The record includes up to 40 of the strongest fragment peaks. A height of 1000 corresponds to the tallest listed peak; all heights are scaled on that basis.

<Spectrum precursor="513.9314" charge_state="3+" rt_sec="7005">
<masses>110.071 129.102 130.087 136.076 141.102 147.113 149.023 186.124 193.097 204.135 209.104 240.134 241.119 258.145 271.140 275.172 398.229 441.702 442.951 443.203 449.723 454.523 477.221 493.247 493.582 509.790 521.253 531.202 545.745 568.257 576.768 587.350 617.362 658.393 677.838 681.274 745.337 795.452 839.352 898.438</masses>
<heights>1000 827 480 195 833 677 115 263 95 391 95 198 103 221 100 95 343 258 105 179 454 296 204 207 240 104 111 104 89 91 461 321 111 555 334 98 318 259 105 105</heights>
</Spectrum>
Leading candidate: K[+57.0215]DDDTLHAAQLQK 60%; alternatively [+57.0215]-KDDDTLHAAQLQK 30%
Too few site-determining ions to place the modification firmly.
Measured neutral mass: 1538.772 Da
Ion assignments for the first candidate: 110.07 = immonium H; 129.10 = y1-H2O; 147.11 = y1; 658.39 = y6; 130.09 = y1-NH3; 576.77 = b10^2; 398.23 = y7^2; 677.84 = y12^2; 587.35 = y5; 745.34 = b6; 795.45 = y7; 441.70 = b7^2; 258.15 = y2-NH3; 477.22 = b8^2; 531.20 = b4; 271.14 = int. AAQ; 209.10 = int. HA; 275.17 = y2; 568.26 = b10-NH3^2

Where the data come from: Proteolysis was carried out with trypsin.